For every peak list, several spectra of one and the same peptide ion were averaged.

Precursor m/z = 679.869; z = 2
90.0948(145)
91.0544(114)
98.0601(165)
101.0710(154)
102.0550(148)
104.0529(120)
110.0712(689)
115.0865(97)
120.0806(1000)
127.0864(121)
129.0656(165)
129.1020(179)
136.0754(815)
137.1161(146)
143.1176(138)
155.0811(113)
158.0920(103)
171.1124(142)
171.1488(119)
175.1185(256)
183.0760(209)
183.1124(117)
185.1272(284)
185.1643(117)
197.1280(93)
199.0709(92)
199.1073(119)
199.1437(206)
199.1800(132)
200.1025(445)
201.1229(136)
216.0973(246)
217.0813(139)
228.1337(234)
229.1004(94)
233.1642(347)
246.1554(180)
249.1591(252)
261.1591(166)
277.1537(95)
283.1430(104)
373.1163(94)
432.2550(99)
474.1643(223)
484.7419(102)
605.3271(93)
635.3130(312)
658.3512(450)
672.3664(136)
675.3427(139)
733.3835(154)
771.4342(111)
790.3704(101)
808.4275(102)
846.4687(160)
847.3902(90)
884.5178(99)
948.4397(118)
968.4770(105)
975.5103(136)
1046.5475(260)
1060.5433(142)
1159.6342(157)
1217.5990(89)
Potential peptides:
1) AQIAELQSFVSR[+10.0083], 0.99
Chemical formula: C53[13C]6H97N13[15N]4O19
Calculated monoisotopic mass: 1357.7229 Da
Share of listed intensity explained: 26%
Backbone bonds with an ion: 7 of 11
From protein: Probable ATP-binding protein YbiT (ybiT, P0A9U3)
What each peak is: 101.0710: immonium Q, 102.0550: immonium E, 120.0806: immonium F, 183.0760: b2-NH3, 185.1272: y1, 200.1025: b2, 605.3271: y5, 733.3835: y6, 846.4687: y7, 975.5103: y8, 1046.5475: y9, 1159.6342: y10

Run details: Sample: Escherichia coli. Fragmentation type: HCD.